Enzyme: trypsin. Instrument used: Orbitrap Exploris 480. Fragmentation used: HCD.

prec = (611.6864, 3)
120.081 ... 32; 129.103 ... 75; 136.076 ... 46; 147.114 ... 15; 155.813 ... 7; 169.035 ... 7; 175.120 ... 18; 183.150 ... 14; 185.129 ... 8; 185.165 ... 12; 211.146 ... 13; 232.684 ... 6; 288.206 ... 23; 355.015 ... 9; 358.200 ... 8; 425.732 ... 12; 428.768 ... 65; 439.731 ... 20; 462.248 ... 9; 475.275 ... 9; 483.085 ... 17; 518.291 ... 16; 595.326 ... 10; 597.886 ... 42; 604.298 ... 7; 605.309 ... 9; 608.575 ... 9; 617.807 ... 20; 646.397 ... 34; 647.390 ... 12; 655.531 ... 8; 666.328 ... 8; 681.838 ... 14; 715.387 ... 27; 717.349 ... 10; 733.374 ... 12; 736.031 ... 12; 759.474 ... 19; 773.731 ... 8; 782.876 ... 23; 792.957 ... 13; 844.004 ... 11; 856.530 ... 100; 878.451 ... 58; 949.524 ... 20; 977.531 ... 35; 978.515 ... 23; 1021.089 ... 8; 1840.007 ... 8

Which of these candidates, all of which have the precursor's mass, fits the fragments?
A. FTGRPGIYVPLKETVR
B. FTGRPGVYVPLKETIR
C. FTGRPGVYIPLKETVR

Best fit: B

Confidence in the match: firm
Peaks accounted for: 120.08 (imm. F) | 136.08 (imm. Y) | 175.12 (y1) | 183.15 (int PL-CO) | 211.15 (int PL) | 288.21 (y2) | 358.20 (b7++) | 428.77 (y7++) | 439.73 (b8++) | 462.25 (b4) | 518.29 (y4) | 646.40 (y5) | 715.39 (b7) | 759.47 (y6) | 792.96 (y14++) | 856.53 (y7) | 878.45 (b8) | 949.52 (a9) | 977.53 (b9)